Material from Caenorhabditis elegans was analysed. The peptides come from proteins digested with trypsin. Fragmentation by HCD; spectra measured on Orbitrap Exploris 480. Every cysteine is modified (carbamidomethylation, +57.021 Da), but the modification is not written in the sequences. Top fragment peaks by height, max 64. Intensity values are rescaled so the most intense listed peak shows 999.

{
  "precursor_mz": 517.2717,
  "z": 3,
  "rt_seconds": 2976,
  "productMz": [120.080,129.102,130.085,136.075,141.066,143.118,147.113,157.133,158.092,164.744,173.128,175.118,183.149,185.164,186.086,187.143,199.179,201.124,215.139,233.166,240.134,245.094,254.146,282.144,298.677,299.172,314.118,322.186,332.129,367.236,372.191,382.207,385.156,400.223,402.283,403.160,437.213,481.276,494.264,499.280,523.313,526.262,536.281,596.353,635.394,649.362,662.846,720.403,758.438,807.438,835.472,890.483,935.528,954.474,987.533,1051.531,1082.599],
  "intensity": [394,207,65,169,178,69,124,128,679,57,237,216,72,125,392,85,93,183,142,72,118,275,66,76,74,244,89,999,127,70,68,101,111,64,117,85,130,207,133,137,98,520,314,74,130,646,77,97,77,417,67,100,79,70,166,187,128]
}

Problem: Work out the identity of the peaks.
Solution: 175.12 y1 +R, 322.19 y2 +F, 437.21 y3 +D, 536.28 y4 +V, 649.36 y5 +L, 720.40 y6 +A, 807.44 y7 +S, 954.47 y8 +M(+15.99), 1051.53 y9 +P, 526.26 y9++, 186.09 b2 +NA, 299.17 b3 +I, 400.22 b4 +T, 499.28 b5 +V, 494.26 y9-CH4SO++, 282.14 b3-NH3, 382.21 b4-H2O, 481.28 b5-H2O, 158.09 a2, 173.13 TV-CO internal, 187.14 IT-CO internal, 201.12 TV internal, 215.14 IT internal, 245.09 PM(+15.99) internal, 314.12 PM(+15.99)S-H2O internal, 332.13 PM(+15.99)S internal, 120.08 imm(F)

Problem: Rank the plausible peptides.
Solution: NAITVPM(+15.99)SALVDFR - secure